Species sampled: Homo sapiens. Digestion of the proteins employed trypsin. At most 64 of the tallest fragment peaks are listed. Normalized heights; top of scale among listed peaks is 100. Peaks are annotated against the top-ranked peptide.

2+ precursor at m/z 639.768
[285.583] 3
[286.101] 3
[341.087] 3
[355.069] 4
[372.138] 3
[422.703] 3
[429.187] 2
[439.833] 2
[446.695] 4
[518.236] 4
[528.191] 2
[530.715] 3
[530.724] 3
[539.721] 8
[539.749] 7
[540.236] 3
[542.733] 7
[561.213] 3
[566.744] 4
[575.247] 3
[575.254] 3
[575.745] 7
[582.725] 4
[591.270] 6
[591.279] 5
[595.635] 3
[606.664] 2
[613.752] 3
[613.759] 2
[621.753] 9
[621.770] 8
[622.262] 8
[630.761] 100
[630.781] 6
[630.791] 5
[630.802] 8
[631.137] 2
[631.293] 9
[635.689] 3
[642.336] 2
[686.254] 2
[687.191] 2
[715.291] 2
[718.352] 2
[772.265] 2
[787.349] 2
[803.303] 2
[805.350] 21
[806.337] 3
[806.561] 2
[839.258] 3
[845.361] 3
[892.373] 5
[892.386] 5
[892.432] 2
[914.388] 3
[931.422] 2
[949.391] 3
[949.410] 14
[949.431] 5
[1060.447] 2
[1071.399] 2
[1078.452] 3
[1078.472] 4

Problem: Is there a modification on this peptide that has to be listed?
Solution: Yes, it has phosphorylation on Y9.

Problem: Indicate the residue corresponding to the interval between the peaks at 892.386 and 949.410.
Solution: A gap of 57.024 fits glycine (G), residue mass 57.021.

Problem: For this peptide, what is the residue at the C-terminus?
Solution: K (lysine).

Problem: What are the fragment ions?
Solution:
ion	m/z
y3 +Y[+79.9663]KK	518.236
y6 +SAE	805.350
y7 +S	892.386
y7(2+)	446.695
y8 +G	949.410
y9 +E	1078.452
y9(2+)	539.721
y10(2+) +A	575.247
b6	561.213
y6-H2O	787.349
y9-H2O	1060.447
y9-H2O(2+)	530.724
p-H2O(2+)	630.761

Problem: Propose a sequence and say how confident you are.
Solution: EAEGSSAEY[+79.9663]KK 99%